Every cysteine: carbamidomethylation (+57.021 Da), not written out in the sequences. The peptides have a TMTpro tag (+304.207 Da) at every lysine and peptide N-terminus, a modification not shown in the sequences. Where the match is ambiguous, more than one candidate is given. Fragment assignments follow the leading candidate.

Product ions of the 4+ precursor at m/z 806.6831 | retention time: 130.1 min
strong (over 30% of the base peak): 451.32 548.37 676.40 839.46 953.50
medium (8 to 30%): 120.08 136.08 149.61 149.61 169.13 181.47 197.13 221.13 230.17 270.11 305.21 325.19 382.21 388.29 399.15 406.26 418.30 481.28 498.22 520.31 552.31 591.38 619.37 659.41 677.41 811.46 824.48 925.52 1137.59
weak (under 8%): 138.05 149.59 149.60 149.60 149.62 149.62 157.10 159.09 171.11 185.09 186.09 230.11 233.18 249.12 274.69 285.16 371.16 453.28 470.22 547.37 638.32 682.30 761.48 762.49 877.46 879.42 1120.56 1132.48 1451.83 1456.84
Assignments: 451.32 y1; 548.37 y2; 274.69 y2++; 824.48 y4; 925.52 y5; 406.26 b1; 520.31 b2; 619.37 b3; 676.40 b4; 839.46 b5; 953.50 b6; 1137.59 b8; 659.41 y3-H2O; 1120.56 b8-NH3; 591.38 a3; 811.46 a5; 157.10 internal VG; 169.13 internal VP-CO; 171.11 internal VA; 185.09 internal PS; 186.09 internal QG; 197.13 internal VP; 221.13 internal TF-CO; 249.12 internal TF; 270.11 internal PGD; 285.16 internal VQG; 325.19 internal PVQ; 382.21 internal PVQG; 399.15 internal PGDE; 481.28 internal PVQGV; 498.22 internal PGDEV; 552.31 internal PVQGVA; 120.08 Imm-F; 136.08 Imm-Y; 305.21 cleaved tag
What it could be:
1) TNVGYNPSPGDEVPVQGVAITFEPK (confident)
Calculated mass: 3222.7058 Da
Mass error: -0.8 ppm
Share of listed intensity explained: 75%
Bond coverage: 11 of 24
Order not shown by the fragments: P7-S8, P9-I20, F22-E23

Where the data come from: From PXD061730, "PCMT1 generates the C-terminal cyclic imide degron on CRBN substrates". Species in the dataset: Homo sapiens and Mus musculus. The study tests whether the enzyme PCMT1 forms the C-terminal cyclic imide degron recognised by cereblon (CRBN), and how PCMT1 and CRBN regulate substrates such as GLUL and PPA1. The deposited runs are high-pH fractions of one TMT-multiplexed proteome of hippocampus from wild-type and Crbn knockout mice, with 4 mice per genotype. Experimental condition: run type: fraction series; material: hippocampus; tmt channels: wild type and Crbn knockout mice (4 each); fraction: 7. Digestion was done with trypsin. Peptides were fragmented with HCD and the spectra were recorded on Orbitrap Eclipse.